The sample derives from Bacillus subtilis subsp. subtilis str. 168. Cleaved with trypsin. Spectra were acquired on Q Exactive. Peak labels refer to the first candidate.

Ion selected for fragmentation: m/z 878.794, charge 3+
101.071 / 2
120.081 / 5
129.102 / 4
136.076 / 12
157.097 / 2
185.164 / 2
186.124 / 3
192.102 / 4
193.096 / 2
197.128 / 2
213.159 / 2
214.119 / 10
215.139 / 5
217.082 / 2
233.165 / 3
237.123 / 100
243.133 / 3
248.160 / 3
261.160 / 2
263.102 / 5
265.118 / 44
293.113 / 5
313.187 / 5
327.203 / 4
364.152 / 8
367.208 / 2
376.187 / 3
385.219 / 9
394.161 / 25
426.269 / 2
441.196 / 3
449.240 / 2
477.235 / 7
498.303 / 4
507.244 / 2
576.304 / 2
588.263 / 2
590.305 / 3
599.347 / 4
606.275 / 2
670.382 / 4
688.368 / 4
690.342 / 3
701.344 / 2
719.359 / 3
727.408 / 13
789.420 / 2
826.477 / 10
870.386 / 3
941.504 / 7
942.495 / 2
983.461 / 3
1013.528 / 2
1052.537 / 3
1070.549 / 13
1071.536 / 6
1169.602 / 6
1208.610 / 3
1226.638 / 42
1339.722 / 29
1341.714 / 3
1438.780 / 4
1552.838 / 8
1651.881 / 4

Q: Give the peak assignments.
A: 120.08 -> immonium F, 129.10 -> y1-18, 136.08 -> immonium Y, 157.10 -> int GV, 185.16 -> int IV-28, 186.12 -> int VN-28, 197.13 -> int LT-18, 213.16 -> int IV, 214.12 -> int VN, 215.14 -> int LT, 217.08 -> int TD, 233.17 -> int FI-28, 237.12 -> a2, 243.13 -> int EL, 248.16 -> y2, 261.16 -> int FI, 263.10 -> int DF, 265.12 -> b2, 293.11 -> int YE, 313.19 -> int VNV, 327.20 -> int IVN, 364.15 -> int TDF, 367.21 -> y3-18, 376.19 -> int DFI, 385.22 -> y3, 394.16 -> b3, 426.27 -> int IVNV, 477.24 -> int LTDF, 498.30 -> y4, 507.24 -> b4, 576.30 -> y11-18(2+), 599.35 -> y5, 670.38 -> y6, 727.41 -> y7, 826.48 -> y8, 870.39 -> b7, 941.50 -> y9, 983.46 -> b8, 1052.54 -> y10-18, 1070.55 -> y10, 1169.60 -> y11, 1226.64 -> y12, 1339.72 -> y13, 1438.78 -> y14, 1552.84 -> y15

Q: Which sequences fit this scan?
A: {"TYELTDFIVNVLGVEDVGATLHTK": 0.99}

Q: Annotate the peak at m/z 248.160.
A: The identity of the m/z 248.160 peak is y2: the last 2 residues (TK), charge 1+.